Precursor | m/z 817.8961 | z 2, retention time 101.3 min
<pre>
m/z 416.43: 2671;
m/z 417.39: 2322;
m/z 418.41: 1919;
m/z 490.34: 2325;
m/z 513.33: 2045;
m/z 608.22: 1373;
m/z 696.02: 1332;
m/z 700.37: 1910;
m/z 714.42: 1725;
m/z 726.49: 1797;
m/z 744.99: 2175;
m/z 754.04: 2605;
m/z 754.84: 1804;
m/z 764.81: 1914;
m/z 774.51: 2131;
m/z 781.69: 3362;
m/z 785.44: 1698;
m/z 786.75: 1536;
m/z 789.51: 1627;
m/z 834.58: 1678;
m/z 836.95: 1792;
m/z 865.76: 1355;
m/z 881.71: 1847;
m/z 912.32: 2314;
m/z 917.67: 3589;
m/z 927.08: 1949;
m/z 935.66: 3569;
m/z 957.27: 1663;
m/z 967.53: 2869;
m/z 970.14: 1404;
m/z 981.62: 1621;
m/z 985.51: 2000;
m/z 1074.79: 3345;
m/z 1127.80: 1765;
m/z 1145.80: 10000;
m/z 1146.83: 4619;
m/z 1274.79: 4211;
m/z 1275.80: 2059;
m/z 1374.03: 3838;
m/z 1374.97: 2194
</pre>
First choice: DTAAMPIRAFAEVDQ
Reliability: very high
Modified residues: none; Elemental formula: C70H111N19O24S; Error: +0.4 ppm; Explained intensity: 43%; Bond coverage: 6 of 14; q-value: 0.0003; From protein: Cyclase family protein (JK351_19625, A0A8T5CKC7); Position in protein: 213-227
Marked peaks:
mz,ion
490.34,y4 or b5
700.37,b7
744.99,b14²⁺
935.66,y8
1074.79,b10
1127.80,y10-H2O or b11-H2O
1145.80,y10
1146.83,y10 iso1
1274.79,b12
1275.80,b12 iso1
1374.03,b13
1374.97,b13 iso1

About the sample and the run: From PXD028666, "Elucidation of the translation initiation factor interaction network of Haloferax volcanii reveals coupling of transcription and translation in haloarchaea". The sample originates from Haloferax volcanii. Experimental condition: material: cytoplasmic extract, nickel affinity eluate; extract: His6-tag co-affinity isolation, tryptic digest. Enzyme used for proteolysis: trypsin. Peptides were fragmented with CID and the spectra were recorded on LTQ Orbitrap Velos. Fragment m/z values are accurate only to about 0.5.